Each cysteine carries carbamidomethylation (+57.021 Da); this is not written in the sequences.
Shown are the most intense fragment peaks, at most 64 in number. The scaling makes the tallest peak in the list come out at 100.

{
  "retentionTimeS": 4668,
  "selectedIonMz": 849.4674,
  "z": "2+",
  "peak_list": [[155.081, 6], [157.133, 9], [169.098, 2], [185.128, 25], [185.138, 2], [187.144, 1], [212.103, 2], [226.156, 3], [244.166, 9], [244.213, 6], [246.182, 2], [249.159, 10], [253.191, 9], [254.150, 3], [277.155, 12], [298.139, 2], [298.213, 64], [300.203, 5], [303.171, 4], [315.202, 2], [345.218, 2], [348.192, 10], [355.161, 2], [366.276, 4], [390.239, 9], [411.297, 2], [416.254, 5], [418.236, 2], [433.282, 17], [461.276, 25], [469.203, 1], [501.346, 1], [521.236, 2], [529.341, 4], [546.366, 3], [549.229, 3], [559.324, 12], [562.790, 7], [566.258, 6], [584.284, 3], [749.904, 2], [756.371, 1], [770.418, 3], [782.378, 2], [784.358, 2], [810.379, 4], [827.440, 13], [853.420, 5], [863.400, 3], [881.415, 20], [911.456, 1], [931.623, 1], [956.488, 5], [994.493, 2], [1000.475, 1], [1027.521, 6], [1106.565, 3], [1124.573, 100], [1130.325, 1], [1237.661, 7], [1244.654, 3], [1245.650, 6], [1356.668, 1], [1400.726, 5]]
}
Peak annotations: 244.166 [y2], 315.202 [y3], 559.324 [y5], 770.418 [y7], 827.440 [y8], 956.488 [y9], 1027.521 [y10], 1124.573 [y11], 562.790 [y11^2], 1237.661 [y12], 1400.726 [y13], 185.128 [b2], 298.213 [b3], 461.276 [b4], 226.156 [y2-H2O], 1106.565 [y11-H2O], 157.133 [a2], 433.282 [a4], 155.081 [int(GP)], 169.098 [int(PA)], 212.103 [int(PN)], 249.159 [int(LY-CO)], 277.155 [int(LY)], 298.139 [int(PAE)], 355.161 [int(PAEG)], 390.239 [int(LLY)], 566.258 [int(PAEGPN)]
First choice: ALLYIPAEGPNPFAPK, confident, 99%
Modified residues: none; Molecular formula: C82H124N18O21; Monoisotopic mass: 1696.9188 Da; Precursor error: +0.8 ppm; Explained intensity: 73%; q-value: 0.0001; Protein: 90 kDa heat shock protein, putative (EHI_163480, C4M3S9); Location: 334-349; Protein's organism: Entamoeba histolytica

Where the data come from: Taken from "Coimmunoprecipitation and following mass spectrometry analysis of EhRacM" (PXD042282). Biological source: Entamoeba histolytica HM-1:IMSS. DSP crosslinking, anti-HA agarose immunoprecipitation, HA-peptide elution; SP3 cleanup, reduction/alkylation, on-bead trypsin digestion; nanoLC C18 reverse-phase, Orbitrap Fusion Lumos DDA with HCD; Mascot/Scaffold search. Sample details: strain: HM-1:IMSS; material: trophozoites; genotype: empty vector (pEhEx-HA mock); treatment: DSP crosslinking; medium: BIS medium; extract: anti-HA co-immunoprecipitation eluate. Proteolysis was carried out with trypsin. For these measurements the instrument was Orbitrap Fusion Lumos.